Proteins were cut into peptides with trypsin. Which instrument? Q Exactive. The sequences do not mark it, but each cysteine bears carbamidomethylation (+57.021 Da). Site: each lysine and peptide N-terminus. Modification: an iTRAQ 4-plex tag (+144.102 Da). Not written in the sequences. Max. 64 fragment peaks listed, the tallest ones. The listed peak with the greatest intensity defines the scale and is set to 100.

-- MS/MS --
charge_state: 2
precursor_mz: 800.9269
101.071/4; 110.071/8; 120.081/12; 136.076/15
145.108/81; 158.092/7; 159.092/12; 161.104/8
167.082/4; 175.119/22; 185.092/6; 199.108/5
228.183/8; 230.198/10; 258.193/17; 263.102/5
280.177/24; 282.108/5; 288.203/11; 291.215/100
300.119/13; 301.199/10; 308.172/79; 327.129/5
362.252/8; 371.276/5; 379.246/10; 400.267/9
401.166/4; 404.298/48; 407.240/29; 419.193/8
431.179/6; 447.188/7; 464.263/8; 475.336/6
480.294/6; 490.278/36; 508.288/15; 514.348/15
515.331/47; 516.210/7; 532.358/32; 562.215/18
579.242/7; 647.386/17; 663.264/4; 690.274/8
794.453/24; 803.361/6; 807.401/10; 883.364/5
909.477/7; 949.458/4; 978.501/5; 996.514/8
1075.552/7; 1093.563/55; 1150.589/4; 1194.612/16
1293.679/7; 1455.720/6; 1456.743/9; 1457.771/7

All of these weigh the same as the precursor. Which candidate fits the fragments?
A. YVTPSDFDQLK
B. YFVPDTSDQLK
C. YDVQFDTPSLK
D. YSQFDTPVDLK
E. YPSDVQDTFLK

A.

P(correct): 99%
Matched peaks:
ion	m/z
imm. Q	101.071
imm. F	120.081
imm. Y	136.076
cleaved tag	145.108
PS-H2O internal	167.082
PS internal	185.092
TP internal	199.108
DF internal	263.102
a1	280.177
PSD-H2O internal	282.108
y1	291.215
PSD internal	300.119
b1	308.172
a2	379.246
TPSD internal	401.166
y2	404.298
b2	407.240
PSDF internal	447.188
a3	480.294
b3-H2O	490.278
b3	508.288
y3-H2O	514.348
y3-NH3	515.331
y3	532.358
PSDFD internal	562.215
y4	647.386
PSDFDQ internal	690.274
y5	794.453
b6	807.401
y6	909.477
y7-H2O	978.501
y7	996.514
y8-H2O	1075.552
y8	1093.563
y9	1194.612
y10	1293.679